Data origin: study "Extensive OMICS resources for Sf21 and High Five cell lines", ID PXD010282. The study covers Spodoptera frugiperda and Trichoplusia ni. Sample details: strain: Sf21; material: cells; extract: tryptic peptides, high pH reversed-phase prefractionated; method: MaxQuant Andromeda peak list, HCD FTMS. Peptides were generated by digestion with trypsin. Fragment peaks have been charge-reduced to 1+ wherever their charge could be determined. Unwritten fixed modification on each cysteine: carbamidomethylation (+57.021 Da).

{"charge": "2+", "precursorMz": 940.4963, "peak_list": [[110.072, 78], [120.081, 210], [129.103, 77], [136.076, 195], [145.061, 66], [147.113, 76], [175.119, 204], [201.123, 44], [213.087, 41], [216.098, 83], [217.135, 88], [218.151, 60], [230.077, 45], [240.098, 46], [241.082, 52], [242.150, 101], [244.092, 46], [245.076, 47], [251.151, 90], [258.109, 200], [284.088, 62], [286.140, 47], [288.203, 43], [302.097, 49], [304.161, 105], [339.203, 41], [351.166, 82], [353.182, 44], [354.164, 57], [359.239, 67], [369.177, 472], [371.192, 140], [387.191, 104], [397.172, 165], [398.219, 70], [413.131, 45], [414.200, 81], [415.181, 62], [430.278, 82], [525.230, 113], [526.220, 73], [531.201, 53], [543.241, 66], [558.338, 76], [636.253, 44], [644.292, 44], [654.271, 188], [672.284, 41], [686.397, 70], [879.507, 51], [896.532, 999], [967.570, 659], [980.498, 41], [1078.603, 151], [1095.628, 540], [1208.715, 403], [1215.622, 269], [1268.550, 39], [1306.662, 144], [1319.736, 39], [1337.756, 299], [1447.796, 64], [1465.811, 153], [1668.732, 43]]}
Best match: EN(deam)GIQELQAPLQQAALR (prob. 95%)
Elemental formula: C80H134N24O28
Calculated monoisotopic mass: 1878.9799 Da
Precursor error: -1.0 ppm
Explained intensity: 66%
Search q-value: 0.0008
Explained peaks: 175.119 [y1], 240.098 [internal QE-H2O], 242.150 [internal IQ], 245.076 [b2], 258.109 [internal QE], 284.088 [b3-H2O], 286.140 [internal N(deam)GI], 288.203 [y2], 302.097 [b3], 339.203 [internal PLQ], 353.182 [internal IQE-H2O], 359.239 [y3], 371.192 [internal IQE], 397.172 [b4-H2O], 414.200 [internal N(deam)GIQ], 415.181 [b4], 430.278 [y4], 525.230 [b5-H2O], 526.220 [b5-NH3], 543.241 [b5], 558.338 [y5], 644.292 [a6], 654.271 [b6-H2O], 672.284 [b6], 686.397 [y6], 879.507 [y8-NH3], 896.532 [y8], 967.570 [y9], 1078.603 [y10-NH3], 1095.628 [y10], 1208.715 [y11], 1319.736 [y12-H2O], 1337.756 [y12], 1447.796 [y13-H2O], 1465.811 [y13]